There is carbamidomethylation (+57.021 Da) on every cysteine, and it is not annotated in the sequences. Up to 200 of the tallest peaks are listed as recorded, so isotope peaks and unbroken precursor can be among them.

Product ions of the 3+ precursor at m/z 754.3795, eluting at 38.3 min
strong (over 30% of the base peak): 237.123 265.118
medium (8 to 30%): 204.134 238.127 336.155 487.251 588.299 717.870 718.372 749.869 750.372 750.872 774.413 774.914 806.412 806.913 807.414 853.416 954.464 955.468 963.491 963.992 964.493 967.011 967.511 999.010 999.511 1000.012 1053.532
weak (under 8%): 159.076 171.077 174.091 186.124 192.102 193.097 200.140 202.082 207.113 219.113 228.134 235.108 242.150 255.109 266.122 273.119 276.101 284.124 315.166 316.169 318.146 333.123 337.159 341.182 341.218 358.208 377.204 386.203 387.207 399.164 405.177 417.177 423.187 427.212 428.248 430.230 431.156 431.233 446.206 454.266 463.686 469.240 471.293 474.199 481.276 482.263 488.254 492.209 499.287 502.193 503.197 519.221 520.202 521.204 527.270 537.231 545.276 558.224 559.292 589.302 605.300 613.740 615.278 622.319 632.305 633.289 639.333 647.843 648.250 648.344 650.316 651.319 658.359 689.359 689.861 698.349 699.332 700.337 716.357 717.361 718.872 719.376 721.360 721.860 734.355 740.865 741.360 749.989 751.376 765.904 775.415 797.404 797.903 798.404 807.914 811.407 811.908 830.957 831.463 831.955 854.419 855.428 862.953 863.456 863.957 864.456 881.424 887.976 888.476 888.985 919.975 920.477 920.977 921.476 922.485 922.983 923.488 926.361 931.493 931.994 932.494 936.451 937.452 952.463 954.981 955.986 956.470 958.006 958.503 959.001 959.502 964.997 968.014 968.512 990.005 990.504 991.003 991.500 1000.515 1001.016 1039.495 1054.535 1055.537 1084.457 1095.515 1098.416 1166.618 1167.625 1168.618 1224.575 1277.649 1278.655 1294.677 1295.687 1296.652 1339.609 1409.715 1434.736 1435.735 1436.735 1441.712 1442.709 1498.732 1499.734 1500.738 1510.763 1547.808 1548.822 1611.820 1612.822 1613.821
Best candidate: TYASNILGM(ox)QLVTHQTGPEGK
Confidence: 99%
Chemical formula: C97H157N27O33S | Mass error: +0.4 ppm | Bonds covered: 17 of 20 | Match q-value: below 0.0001 | Stretches of unproven order: T1-Y2, P18-E19, G20-K21
Ion assignments: 204.134 y2+ | 430.230 y4+ | 487.251 y5+ | 588.299 y6+ | 716.357 y7+ | 853.416 y8+ | 427.212 y8++ | 954.464 y9+ | 1053.532 y10+ | 527.270 y10++ | 1166.618 y11+ | 1294.677 y12+ | 647.843 y12++ | 1441.712 y13+ | 721.360 y13++ | 1498.732 y14+ | 749.869 y14++ | 1611.820 y15+ | 806.412 y15++ | 862.953 y16++ | 919.975 y17++ | 963.491 y18++ | 999.010 y19++ | 265.118 b2+ | 336.155 b3+ | 423.187 b4+ | 537.231 b5+ | 650.316 b6+ | 1095.515 b10+ | 186.124 y2-H2O+ | 315.166 y3-H2O+ | 469.240 y5-H2O+ | 698.349 y7-H2O+ | 699.332 y7-NH3+ | 936.451 y9-H2O+ | 1277.649 y12-NH3+ | 639.333 y12-NH3++ | 689.359 y13-CH4SO++ | 1434.736 y14-CH4SO+ | 717.870 y14-CH4SO++ | 740.865 y14-H2O++ | 741.360 y14-NH3++ | 774.413 y15-CH4SO++ | 797.404 y15-H2O++ | 797.903 y15-NH3++ | 830.957 y16-CH4SO++ | 887.976 y17-CH4SO++ | 931.493 y18-CH4SO++ | 954.981 y18-NH3++ | 967.011 y19-CH4SO++ | 990.005 y19-H2O++ | 990.504 y19-NH3++ | 318.146 b3-H2O+ | 405.177 b4-H2O+ | 519.221 b5-H2O+ | 520.202 b5-NH3+ | 632.305 b6-H2O+ | 633.289 b6-NH3+ | 237.123 a2+ | 622.319 a6+ | 159.076 internal-AS | 200.140 internal-NI-CO | 202.082 internal-SN | 207.113 internal-YA-CO | 228.134 internal-NI | 235.108 internal-YA | 242.150 internal-QL | 255.109 internal-ASN-H2O | 273.119 internal-ASN | 276.101 internal-M(ox)Q | 284.124 internal-GPE | 333.123 internal-GM(ox)Q | 341.218 internal-NIL | 386.203 internal-ASNI | 428.248 internal-SNIL | 431.233 internal-ILGM(ox) | 446.206 internal-LGM(ox)Q | 488.254 internal-M(ox)QLV | 238.127 a2+ 13C | 266.122 b2+ 13C | 316.169 y3-H2O+ 13C | 337.159 b3+ 13C | 387.207 internal-ASNI 13C | 521.204 b5-NH3+ 13C | 589.302 y6+ 13C | 648.344 y12++ 13C | 651.319 b6+ 13C | 689.861 y13-CH4SO++ 13C | 700.337 y7-NH3+ 13C | 717.361 y7+ 13C | 718.372 y14-CH4SO++ 13C | 718.872 y14-CH4SO++ 13C2 | 719.376 y14-CH4SO++ 13C3 | 721.860 y13++ 13C | 750.372 y14++ 13C | 750.872 y14++ 13C2 | 751.376 y14++ 13C3 | 774.914 y15-CH4SO++ 13C | 775.415 y15-CH4SO++ 13C2 | 798.404 y15-NH3++ 13C | 806.913 y15++ 13C | 807.414 y15++ 13C2 | 807.914 y15++ 13C3 | 831.463 y16-CH4SO++ 13C | 854.419 y8+ 13C | 855.428 y8+ 13C2 | 863.456 y16++ 13C | 863.957 y16++ 13C2 | 864.456 y16++ 13C3 | 888.476 y17-CH4SO++ 13C | 888.985 y17-CH4SO++ 13C2 | 920.477 y17++ 13C | 920.977 y17++ 13C2 | 921.476 y17++ 13C3 | 931.994 y18-CH4SO++ 13C | 932.494 y18-CH4SO++ 13C2 | 937.452 y9-H2O+ 13C | 955.468 y9+ 13C | 956.470 y9+ 13C2 | 963.992 y18++ 13C | 964.493 y18++ 13C2 | 964.997 y18++ 13C3 | 967.511 y19-CH4SO++ 13C | 968.014 y19-CH4SO++ 13C2 | 968.512 y19-CH4SO++ 13C3 | 991.003 y19-NH3++ 13C | 991.500 y19-NH3++ 13C2 | 999.511 y19++ 13C | 1000.012 y19++ 13C2 | 1000.515 y19++ 13C3 | 1054.535 y10+ 13C | 1055.537 y10+ 13C2 | 1167.625 y11+ 13C | 1278.655 y12-NH3+ 13C | 1295.687 y12+ 13C | 1435.735 y14-CH4SO+ 13C | 1436.735 y14-CH4SO+ 13C2 | 1442.709 y13+ 13C | 1499.734 y14+ 13C | 1500.738 y14+ 13C2 | 1612.822 y15+ 13C | 1613.821 y15+ 13C2

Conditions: The biological material was derived from Cupriavidus necator H16. Experimental condition: strain: H16 (DSM 428); genome: GCA_000009285.2; material: whole cells; setting: chemostat steady state; medium: minimal medium, ammonium limitation (fructose carbon source); dilution rate: 0.25 per hour. The protease here was trypsin. Note that the data were acquired on Q Exactive HF with HCD fragmentation.